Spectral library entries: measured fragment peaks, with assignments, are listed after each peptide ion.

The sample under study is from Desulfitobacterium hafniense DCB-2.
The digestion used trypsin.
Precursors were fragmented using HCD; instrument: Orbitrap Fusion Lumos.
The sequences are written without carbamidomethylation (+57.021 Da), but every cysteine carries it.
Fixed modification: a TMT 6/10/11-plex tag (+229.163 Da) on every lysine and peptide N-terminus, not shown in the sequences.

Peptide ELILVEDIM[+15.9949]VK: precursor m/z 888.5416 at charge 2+
110.072 = 13 / 120.082 = 8 / 136.077 = 8 / 176.161 = 9 / 178.251 = 42 /
227.177 = 8 [internal LI] / 230.172 = 100 [intact tag] / 273.214 = 17 / 331.221 = 27 [a1] / 343.257 = 12 /
359.216 = 71 [b1] / 376.279 = 68 [y1] / 414.294 = 24 / 444.305 = 26 [a2] / 472.301 = 93 [b2] /
475.348 = 26 [y2] / 515.344 = 8 / 557.389 = 25 [a3] / 558.386 = 30 [y3-64] / 585.385 = 97 [b3] /
625.391 = 22 / 626.395 = 24 / 628.427 = 9 / 671.470 = 27 [y4-64] / 698.469 = 85 [b4] /
773.502 = 17 / 786.497 = 15 [y5-64] / 797.539 = 41 [b5] / 856.540 = 65 [prec-64^2] / 915.541 = 25 [y6-64] /
926.581 = 21 [b6] / 1014.610 = 24 [y7-64] / 1041.609 = 68 [b7] / 1126.696 = 13 [a8] / 1127.693 = 27 [y8-64] /
1154.694 = 16 [b8] / 1237.733 = 13 [b9-64] / 1240.780 = 11 [y9-64] / 1353.861 = 8 [y10-64] / 1554.937 = 10
ID confidence: 99%

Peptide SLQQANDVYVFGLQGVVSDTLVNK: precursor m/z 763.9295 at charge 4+
101.072 = 8 [imm Q] / 120.081 = 11 [imm F] / 136.076 = 40 [imm Y] / 178.253 = 25 / 186.088 = 9 [internal AN] /
230.078 = 8 [internal ND] / 230.172 = 37 [intact tag] / 235.146 = 10 / 279.678 = 11 / 285.158 = 7 [internal QGV] /
299.173 = 8 [internal GLQ] / 301.116 = 11 [internal AND] / 304.116 = 7 [internal SDT] / 304.168 = 10 [internal VFG] / 317.204 = 9 [b1] /
343.708 = 15 / 376.278 = 36 [y1] / 379.227 = 14 / 430.289 = 26 [b2] / 447.316 = 7 /
473.296 = 7 [y2-17] / 485.250 = 9 / 490.322 = 82 [y2] / 493.763 = 33 / 543.296 = 8 /
558.349 = 54 [b3] / 589.392 = 61 [y3] / 686.408 = 45 [b4] / 702.477 = 15 [y4] / 757.446 = 26 [b5] /
803.524 = 15 [y5] / 871.490 = 10 [b6] / 918.551 = 11 [y6] / 986.517 = 100 [b7] / 1005.584 = 32 [y7] /
1085.586 = 55 [b8] / 1104.654 = 27 [y8] / 1248.649 = 23 [b9] / 1260.742 = 8 [y10] / 1347.720 = 10 [b10]
ID confidence: 99%

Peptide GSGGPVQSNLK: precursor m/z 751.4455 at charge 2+
120.082 = 4 / 176.161 = 4 / 178.253 = 35 / 186.154 = 6 / 188.161 = 10 /
230.172 = 100 [intact tag] / 231.114 = 6 / 248.141 = 17 / 258.125 = 5 / 259.198 = 4 [a1] /
276.136 = 8 / 287.194 = 9 [b1] / 346.231 = 8 [a2] / 374.226 = 4 [b2] / 376.279 = 65 [y1] /
403.253 = 4 [a3] / 431.248 = 8 [b3] / 460.275 = 5 [a4] / 475.348 = 21 / 476.351 = 27 /
488.270 = 27 [b4] / 489.362 = 8 [y2] / 622.415 = 5 / 623.421 = 15 / 656.397 = 25 [a6] /
684.392 = 17 [b6] / 690.439 = 13 [y4] / 701.420 = 5 / 733.469 = 41 / 734.452 = 63 /
784.456 = 8 [a7] / 812.452 = 16 [b7] / 818.500 = 10 [y5] / 871.491 = 5 [a8] / 899.482 = 6 [b8] /
1013.527 = 12 [b9] / 1343.755 = 9 / 1344.759 = 12 / 1346.760 = 4 / 1347.761 = 6
ID confidence: 99%

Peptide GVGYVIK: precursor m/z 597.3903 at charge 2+
230.172 = 100 [intact tag] / 277.143 = 20 / 287.194 = 15 [b1] / 300.121 = 13 / 310.200 = 17 /
315.262 = 21 / 343.257 = 27 / 358.268 = 13 [a2] / 376.279 = 24 [y1] / 432.277 = 22 /
443.285 = 13 [b3] / 459.756 = 22 / 468.270 = 87 / 479.333 = 16 / 480.317 = 16 /
489.364 = 14 [y2] / 504.796 = 16 / 509.789 = 12 / 518.794 = 10 / 526.299 = 12 /
548.313 = 68 / 553.305 = 19 / 562.310 = 18 / 565.368 = 10 / 578.354 = 16 [a4] /
583.831 = 30 / 606.349 = 28 [b4] / 619.392 = 42 / 705.418 = 22 [b5] / 777.404 = 9 /
780.415 = 10 / 808.518 = 12 [y5] / 935.531 = 11 / 937.490 = 11 / 1008.526 = 14 /
1011.537 = 16 / 1035.647 = 16 / 1036.645 = 19 / 1038.654 = 12 / 1095.617 = 11
ID confidence: 99%

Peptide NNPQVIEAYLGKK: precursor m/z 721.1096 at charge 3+
136.076 = 11 [imm Y] / 178.252 = 100 / 226.120 = 18 / 230.172 = 83 [intact tag] / 281.325 = 7 /
325.190 = 10 [internal PQV] / 342.190 = 9 / 344.215 = 20 [b1] / 358.233 = 7 / 376.278 = 24 [y1] /
392.224 = 7 / 430.265 = 11 [a2] / 458.260 = 31 [b2] / 561.313 = 7 / 569.376 = 7 [y6^2] /
638.002 = 7 / 648.256 = 7 / 655.377 = 11 [a4] / 660.380 = 12 / 665.406 = 7 /
683.372 = 24 [b4] / 782.441 = 20 [b5] / 790.561 = 15 [y3] / 853.032 = 10 / 903.645 = 14 [y4] /
985.140 = 7 / 994.080 = 8 / 995.567 = 7 / 1002.591 = 10 / 1003.097 = 18 /
1024.570 = 12 [b7] / 1067.716 = 10 / 1095.603 = 9 [b8] / 1137.744 = 11 [y6] / 1266.793 = 8 [y7] /
1284.886 = 7 / 1372.538 = 8 / 1379.874 = 10 [y8] / 1479.951 = 7 / 1771.957 = 7
ID confidence: 99%